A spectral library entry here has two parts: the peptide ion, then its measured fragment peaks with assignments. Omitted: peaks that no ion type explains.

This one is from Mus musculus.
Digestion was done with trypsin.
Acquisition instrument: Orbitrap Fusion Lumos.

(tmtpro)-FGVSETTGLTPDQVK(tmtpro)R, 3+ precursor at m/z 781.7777
175.118; 405 y1 | 305.214; 526 cleaved tag | 424.288; 210 a1 | 452.282; 548 b1 |
509.303; 416 b2 | 580.378; 224 a3 | 590.394; 132 y2-NH3 | 608.371; 601 b3 |
695.405; 230 b4 | 824.444; 292 b5 | 834.546; 999 y4 | 925.493; 159 b6 |
946.521; 133 y15^2 | 949.574; 126 y5 | 1029.597; 228 y6-NH3 | 1046.626; 911 y6 |
1065.553; 109 b8-H2O | 1147.672; 391 y7 | 1196.646; 171 b9 | 1260.746; 105 y8 |
1297.686; 162 b10 | 1317.776; 288 y9 | 1418.826; 224 y10 | 1519.873; 317 y11 |
1735.947; 280 y13
Conf.: confident

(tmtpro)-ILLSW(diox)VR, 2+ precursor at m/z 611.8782
158.092; 99 y1-NH3 | 175.118; 478 y1 | 274.186; 76 y2 | 305.214; 232 cleaved tag |
390.303; 158 a1 | 418.297; 436 b1 | 475.229; 999 y3-NH3 | 531.381; 250 b2 |
532.278; 92 LLSW(diox) internal | 579.287; 77 y4 | 602.872; 71 p-H2O^2 | 644.466; 169 b3 |
692.367; 104 y5 | 731.496; 74 b4 | 805.456; 218 y6 | 949.569; 98 b5
Conf.: probable